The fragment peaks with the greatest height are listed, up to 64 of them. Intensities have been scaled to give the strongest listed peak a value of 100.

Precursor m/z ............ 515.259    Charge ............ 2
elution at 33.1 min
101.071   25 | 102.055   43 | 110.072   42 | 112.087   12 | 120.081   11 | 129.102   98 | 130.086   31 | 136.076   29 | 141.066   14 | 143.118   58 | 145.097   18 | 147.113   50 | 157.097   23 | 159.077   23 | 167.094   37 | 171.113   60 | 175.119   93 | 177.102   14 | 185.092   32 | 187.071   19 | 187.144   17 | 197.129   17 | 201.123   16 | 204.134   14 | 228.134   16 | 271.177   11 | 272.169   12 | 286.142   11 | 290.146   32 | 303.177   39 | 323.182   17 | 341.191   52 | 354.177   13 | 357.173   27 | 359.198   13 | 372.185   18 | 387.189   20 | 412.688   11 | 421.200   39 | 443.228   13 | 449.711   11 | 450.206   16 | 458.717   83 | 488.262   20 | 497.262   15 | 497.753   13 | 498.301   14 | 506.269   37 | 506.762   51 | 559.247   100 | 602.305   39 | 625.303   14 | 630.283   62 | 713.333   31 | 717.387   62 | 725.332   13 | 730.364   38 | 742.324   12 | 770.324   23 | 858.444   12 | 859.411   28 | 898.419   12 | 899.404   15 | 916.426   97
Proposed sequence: LGEQNFH(+57.02)K
Confidence: 0.75
Measured neutral mass: 1028.503 Da
Identified fragments: 129.102 y1-H2O | 916.426 y7 | 458.717 y7++ | 171.113 b2 | 143.118 a2 | 341.191 y2 | 147.113 y1 | 102.055 imm E | 110.072 imm H | 421.200 y6-H2O++ | 602.305 y4 | 730.364 y5 | 713.333 y5-NH3 | 130.086 y1-NH3 | 859.411 y6 | 357.173 y5-NH3++ | 101.071 imm Q | 488.262 y3 | 323.182 y2-H2O | 450.206 y7-NH3++ | 899.404 y7-NH3 | 898.419 y7-H2O | 449.711 y7-H2O++ | 120.081 imm F

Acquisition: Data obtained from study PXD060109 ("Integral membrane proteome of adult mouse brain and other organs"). The sample originates from Mus musculus. Conditions of this sample: genotype: wild type; material: bladder; extract: integral membrane fraction (carbonate-extracted); time: adult. The proteins were cleaved with trypsin.